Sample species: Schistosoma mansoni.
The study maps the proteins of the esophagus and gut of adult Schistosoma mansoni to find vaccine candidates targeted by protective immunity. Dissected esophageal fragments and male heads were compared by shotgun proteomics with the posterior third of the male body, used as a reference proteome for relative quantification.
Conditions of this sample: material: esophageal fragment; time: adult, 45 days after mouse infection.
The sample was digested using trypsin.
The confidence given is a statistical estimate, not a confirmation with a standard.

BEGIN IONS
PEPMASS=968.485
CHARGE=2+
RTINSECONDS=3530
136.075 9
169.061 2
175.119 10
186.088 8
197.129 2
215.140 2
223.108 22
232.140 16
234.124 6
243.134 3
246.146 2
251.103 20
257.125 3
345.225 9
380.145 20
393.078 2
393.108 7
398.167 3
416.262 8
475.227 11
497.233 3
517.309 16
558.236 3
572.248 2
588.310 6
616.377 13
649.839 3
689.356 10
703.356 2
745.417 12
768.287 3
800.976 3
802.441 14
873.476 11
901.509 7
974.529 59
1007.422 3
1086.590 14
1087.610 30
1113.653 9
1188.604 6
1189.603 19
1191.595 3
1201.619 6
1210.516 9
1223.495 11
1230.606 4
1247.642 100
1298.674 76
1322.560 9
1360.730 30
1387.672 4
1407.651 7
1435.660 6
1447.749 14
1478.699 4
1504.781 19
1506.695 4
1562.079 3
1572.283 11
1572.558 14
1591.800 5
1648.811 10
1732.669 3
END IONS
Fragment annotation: {"y1 +R": 175.12, "y2 +G": 232.14, "y3 +I": 345.23, "y4 +A": 416.26, "y5 +T": 517.31, "y6 +V": 616.38, "y7 +E": 745.42, "y8 +Q": 873.48, "y9 +T": 974.53, "y10 +I": 1087.61, "y11 +C[+57.0215]": 1247.64, "y12 +I": 1360.73, "y13 +S": 1447.75, "y14 +G": 1504.78, "y15 +S": 1591.80, "y16 +G": 1648.81, "y11-NH3": 1230.61, "b7-H2O": 558.24, "internal IT-H2O": 197.13, "internal IT": 215.14}
Shortlist:
- VGMGSGSIC[+57.0215]ITQEVTAIGR	99%
Theoretical neutral mass: 1934.9554 Da | Explained intensity: 49% | Protein match: Inosine-5'-monophosphate dehydrogenase (G4V9I5) | Observed mass: 1934.955 Da | Order not fixed by the main ion series: V1-M3